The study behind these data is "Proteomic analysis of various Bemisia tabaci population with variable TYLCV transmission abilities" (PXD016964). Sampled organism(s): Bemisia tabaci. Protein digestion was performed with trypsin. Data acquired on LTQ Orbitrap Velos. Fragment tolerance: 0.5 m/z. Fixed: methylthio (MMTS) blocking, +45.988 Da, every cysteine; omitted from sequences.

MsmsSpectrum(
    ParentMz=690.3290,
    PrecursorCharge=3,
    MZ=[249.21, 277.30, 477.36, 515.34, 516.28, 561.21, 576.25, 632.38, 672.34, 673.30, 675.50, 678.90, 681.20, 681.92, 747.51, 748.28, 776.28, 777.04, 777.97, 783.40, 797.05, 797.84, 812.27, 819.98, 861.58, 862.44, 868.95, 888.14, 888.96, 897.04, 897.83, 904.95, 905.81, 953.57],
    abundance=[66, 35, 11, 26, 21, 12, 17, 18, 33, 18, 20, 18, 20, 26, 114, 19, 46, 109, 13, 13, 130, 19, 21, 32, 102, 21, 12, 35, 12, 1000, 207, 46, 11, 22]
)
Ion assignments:
y15++	897.04
y13++	797.05
y12++	747.51
y14++	861.58
a2	249.21
b2	277.30
y16++	953.57
y6	812.27
y5	681.20
First choice: YIAEVTESNHLMNQYTR
Confidence: 99%
Chemical formula: C89H137N25O30S
Calculated mass: 2067.9684 Da
Precursor mass error: -1.6 ppm
Matched intensity: 65%
Backbone bonds with an ion: 7 of 16
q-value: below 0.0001
Observed mass: 2067.965 Da